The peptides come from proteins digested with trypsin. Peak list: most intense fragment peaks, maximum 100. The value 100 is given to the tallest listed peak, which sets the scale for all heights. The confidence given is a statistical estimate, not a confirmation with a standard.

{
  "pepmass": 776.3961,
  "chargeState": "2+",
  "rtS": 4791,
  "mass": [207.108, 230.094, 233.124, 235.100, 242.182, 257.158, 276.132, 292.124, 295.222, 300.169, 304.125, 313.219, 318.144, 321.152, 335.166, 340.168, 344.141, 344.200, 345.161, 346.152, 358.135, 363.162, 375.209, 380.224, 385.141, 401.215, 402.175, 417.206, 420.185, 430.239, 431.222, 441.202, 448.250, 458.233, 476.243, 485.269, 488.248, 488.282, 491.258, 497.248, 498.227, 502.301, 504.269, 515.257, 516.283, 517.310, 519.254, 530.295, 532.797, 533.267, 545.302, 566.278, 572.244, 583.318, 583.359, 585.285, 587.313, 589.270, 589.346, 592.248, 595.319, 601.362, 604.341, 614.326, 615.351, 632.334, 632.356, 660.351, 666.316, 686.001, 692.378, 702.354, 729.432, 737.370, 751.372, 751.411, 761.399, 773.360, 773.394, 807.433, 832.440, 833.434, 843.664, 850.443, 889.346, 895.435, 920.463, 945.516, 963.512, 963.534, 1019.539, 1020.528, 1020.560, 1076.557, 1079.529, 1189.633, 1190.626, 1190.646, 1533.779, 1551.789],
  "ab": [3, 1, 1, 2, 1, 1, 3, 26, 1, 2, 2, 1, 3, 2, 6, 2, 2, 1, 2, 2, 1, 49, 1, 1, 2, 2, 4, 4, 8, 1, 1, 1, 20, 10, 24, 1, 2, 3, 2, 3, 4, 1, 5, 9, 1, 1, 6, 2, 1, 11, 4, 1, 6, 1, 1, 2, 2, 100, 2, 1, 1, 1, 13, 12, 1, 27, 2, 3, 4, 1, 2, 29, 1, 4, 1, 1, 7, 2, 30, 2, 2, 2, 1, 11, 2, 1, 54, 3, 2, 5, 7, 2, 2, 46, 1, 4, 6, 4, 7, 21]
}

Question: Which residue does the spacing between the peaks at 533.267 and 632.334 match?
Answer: The step is 99.067; valine (V) has residue mass 99.068 and matches it.

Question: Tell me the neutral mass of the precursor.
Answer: With 1.00728 as the proton mass, (m/z − 1.00728) × 2 = 1550.778 Da.

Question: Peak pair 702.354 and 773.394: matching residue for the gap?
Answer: Difference 71.040, in line with alanine (A) (residue mass 71.037).

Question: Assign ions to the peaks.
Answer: 589.27: y5, 920.46: y8, 363.16: b4, 1076.56: y10, 773.39: y7, 702.35: y6, 632.33: b7, 292.12: b3, 476.24: b5, 1551.79: p, 448.25: a5, 604.34: a7, 614.33: b7-H2O, 850.44: b9, 533.27: b6, 458.23: b5-H2O, 515.26: b6-H2O, 761.40: b8-H2O, 1019.54: y9, 572.24: y5-NH3, 963.53: b10, 1190.65: b12 iso1, 1189.63: b12, 207.11: a2, 276.13: int. FGA, 945.52: b10-H2O, 346.15: y3-NH3, 832.44: b9-H2O, 345.16: b4-H2O, 595.32: y11++

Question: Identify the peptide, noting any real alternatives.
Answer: SFGAIGVFAIPEMGR
Posterior probability: 0.99
Runners-up: nothing close

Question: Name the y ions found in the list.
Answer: y5, y6, y7, y8, y9, y10 and y11.

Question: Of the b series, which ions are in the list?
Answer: b3, b4, b5, b6, b7, b9, b10 and b12.

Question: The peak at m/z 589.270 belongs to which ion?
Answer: Identity of m/z 589.270: y5 - the last 5 residues (PEMGR), charge 1+.

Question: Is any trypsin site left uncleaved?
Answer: None were missed.